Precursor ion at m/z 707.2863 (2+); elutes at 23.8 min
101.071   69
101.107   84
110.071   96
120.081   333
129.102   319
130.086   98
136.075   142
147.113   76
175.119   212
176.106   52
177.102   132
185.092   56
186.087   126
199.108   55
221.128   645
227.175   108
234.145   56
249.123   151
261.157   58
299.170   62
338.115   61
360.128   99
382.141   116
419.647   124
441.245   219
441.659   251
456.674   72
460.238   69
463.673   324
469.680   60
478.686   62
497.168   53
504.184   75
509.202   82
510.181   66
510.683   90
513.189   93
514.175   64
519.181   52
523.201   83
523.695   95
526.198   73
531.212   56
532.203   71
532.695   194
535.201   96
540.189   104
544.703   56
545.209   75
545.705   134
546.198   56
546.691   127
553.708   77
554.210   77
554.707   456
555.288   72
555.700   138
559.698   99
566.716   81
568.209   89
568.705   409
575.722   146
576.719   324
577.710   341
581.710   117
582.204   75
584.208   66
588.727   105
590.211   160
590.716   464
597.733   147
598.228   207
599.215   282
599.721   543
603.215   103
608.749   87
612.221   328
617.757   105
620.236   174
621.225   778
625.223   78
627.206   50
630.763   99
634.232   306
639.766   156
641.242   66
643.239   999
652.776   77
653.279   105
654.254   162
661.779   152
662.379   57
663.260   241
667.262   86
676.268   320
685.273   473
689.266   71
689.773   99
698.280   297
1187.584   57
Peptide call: unassigned
Neutral mass: 1412.558 Da

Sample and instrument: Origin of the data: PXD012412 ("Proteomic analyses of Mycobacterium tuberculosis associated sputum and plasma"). The study covers Mycobacterium tuberculosis and Homo sapiens. Sample details: material: blood plasma; extract: FASP tryptic digest. Protease for the digest: trypsin. Peptides were fragmented with HCD and the spectra were recorded on Q Exactive.